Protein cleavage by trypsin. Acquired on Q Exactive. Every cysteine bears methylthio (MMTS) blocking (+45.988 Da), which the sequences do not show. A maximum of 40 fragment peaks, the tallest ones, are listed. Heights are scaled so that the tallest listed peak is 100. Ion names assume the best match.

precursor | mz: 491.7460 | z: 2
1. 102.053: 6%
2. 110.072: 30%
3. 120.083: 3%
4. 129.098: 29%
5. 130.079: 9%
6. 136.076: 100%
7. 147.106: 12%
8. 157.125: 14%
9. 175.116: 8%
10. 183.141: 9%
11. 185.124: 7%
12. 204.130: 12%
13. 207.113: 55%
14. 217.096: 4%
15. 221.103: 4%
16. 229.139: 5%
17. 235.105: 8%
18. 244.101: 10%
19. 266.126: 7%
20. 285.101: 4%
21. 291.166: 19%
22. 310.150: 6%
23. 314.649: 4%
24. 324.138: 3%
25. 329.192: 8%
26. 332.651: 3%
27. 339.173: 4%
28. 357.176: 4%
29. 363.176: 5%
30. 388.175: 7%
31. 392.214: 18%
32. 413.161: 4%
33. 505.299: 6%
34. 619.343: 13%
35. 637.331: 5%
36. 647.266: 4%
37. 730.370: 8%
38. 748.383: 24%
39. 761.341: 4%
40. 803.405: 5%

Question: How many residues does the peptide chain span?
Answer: Length: 9 residues.

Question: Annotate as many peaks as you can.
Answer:
m/z 291.166: y3 +SGK
m/z 392.214: y4 +T
m/z 505.299: y5 +L
m/z 619.343: y6 +N
m/z 748.383: y7 +E
m/z 235.105: b2 +AY
m/z 730.370: y7-H2O
m/z 217.096: b2-H2O
m/z 761.341: b7-H2O
m/z 207.113: a2
m/z 357.176: int ENL
m/z 136.076: imm Y

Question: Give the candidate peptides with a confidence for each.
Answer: AYENLTSGK
How sure: 0.99

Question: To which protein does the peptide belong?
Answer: NAD(P)-dependent alcohol dehydrogenase (FKE59_08115, A0A6C7Q4W0), residues 339 to 347 (shared; other genes: 43).

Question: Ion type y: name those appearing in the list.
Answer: y3, y4, y5, y6 and y7.

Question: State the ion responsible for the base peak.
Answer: The m/z 136.076 peak is imm Y, meaning the immonium ion of tyrosine.

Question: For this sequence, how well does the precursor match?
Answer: The calculated value is m/z 491.7456, and the resulting error is +0.7 ppm.